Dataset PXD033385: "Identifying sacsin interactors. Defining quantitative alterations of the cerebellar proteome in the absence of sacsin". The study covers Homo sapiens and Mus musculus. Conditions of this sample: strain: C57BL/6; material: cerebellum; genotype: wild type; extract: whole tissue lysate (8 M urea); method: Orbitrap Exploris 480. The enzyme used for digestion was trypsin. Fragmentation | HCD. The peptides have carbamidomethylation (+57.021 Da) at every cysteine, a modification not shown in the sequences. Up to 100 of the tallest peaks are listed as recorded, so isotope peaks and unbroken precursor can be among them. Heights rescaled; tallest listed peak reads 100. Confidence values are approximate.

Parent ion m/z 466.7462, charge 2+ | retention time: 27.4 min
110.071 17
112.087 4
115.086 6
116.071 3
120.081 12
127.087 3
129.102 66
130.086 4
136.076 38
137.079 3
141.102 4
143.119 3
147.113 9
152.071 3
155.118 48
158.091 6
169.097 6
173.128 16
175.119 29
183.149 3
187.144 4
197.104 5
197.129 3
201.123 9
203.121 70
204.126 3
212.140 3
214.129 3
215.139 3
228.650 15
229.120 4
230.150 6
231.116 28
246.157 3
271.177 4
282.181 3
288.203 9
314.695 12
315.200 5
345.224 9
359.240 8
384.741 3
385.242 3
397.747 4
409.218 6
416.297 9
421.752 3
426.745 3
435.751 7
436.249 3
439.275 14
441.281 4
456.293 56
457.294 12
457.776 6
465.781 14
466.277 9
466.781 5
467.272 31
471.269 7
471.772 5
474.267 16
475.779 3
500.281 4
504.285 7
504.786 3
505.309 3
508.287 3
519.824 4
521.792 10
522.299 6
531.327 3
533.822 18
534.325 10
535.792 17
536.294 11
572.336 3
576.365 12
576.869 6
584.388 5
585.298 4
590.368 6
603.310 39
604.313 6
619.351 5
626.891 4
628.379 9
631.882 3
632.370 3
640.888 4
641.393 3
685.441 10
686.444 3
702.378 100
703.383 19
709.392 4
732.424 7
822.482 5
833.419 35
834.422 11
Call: VMVEEGLR
Confidence in the match: firm, 99%
Other possibilities: none in contention
Molecular formula: C39H69N11O13S; Precursor mass error: -2.0 ppm; Bond coverage: 7 of 7; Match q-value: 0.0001; From protein: Phosphatidylserine lipase ABHD16A (Abhd16a, Q9Z1Q2); Protein positions: 461-468; Taxon: Mus musculus; Measured neutral mass: 931.478 Da
Ions assigned:
112.087: immonium R-NH3
158.091: y1-NH3
175.119: y1
203.121: a2
204.126: a2 M+1
231.116: b2
271.177: y2-NH3
288.203: y2
345.224: y3
474.267: y4
585.298: y5-H2O
603.310: y5
604.313: y5 M+1
702.378: y6
703.383: y6 M+1
833.419: y7
834.422: y7 M+1